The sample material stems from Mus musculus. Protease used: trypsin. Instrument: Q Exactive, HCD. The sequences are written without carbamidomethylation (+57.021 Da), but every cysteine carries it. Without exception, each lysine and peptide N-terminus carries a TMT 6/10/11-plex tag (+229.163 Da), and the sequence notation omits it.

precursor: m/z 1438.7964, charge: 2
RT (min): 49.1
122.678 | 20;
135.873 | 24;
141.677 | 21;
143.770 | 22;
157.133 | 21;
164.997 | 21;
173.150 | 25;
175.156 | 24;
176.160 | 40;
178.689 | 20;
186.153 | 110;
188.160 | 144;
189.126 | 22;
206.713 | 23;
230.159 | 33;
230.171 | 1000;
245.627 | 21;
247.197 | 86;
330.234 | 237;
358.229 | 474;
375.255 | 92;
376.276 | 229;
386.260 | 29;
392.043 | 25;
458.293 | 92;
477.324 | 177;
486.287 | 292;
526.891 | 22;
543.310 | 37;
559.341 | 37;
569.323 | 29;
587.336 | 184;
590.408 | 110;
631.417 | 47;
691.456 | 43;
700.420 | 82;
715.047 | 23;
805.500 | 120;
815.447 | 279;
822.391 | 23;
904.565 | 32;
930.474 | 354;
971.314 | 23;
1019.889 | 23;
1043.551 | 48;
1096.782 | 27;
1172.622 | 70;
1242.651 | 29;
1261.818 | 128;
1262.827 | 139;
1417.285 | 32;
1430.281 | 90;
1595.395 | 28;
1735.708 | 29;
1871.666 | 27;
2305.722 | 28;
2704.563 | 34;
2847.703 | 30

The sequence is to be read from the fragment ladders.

A neutral mass of 2875.578 Da follows from the precursor at m/z 1438.7964 with charge 2+.

y ladder as read from the C-terminus, with water plus a proton (19.018) as the base:
y1 376.276: +357.258 = K(+229.16)
y2 477.324: +101.048 = T
y3 590.408: +113.084 = L/I
y4 691.456: +101.048 = T
y5 805.500: +114.044 = N
y6 904.565: +99.065 = V
y7 1261.818: +357.253 = K(+229.16)
What remains between the final y ion and the whole peptide (MH+)? 1614.77 = a gap that this step does not resolve

b ladder, starting at 1.007 for a proton, read from the N-terminus:
b1 358.229: +357.222 = Q with the terminal +229.16
b2 486.287: +128.058 = Q
b3 587.336: +101.049 = T
b4 700.420: +113.084 = L/I
b5 815.447: +115.027 = D
b6 930.474: +115.027 = D
b7 1043.551: +113.077 = L/I
b9 1242.651: +199.100 = a gap that may be A + Q (this step gives no order)

The complement of y 1261.818 lies 373.12 from b 1242.651: a gap that this step does not resolve

The steps fix QQTLDDL{199.100}{373.12}KVNTLTK, where a mass stands for residues that they leave open. I and L are not distinguished.

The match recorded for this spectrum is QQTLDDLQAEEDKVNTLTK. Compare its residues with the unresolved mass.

- QA: calculated 199.096, observed 199.100
- EED: calculated 373.112, observed 373.12
Its calculated mass is 2875.575 Da, and the precursor gives 2875.578.

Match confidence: near certain
Fragment annotation: 230.171 is intact tag | 330.234 is a1 | 358.229 is b1 | 376.276 is y1 | 458.293 is a2 | 477.324 is y2 | 486.287 is b2 | 559.341 is a3 | 569.323 is b3-H2O | 587.336 is b3 | 590.408 is y3 | 691.456 is y4 | 700.420 is b4 | 805.500 is y5 | 815.447 is b5 | 904.565 is y6 | 930.474 is b6 | 1043.551 is b7 | 1242.651 is b9 | 1261.818 is y7 | 1262.827 is y7 13C | 1430.281 is precursor-NH3²⁺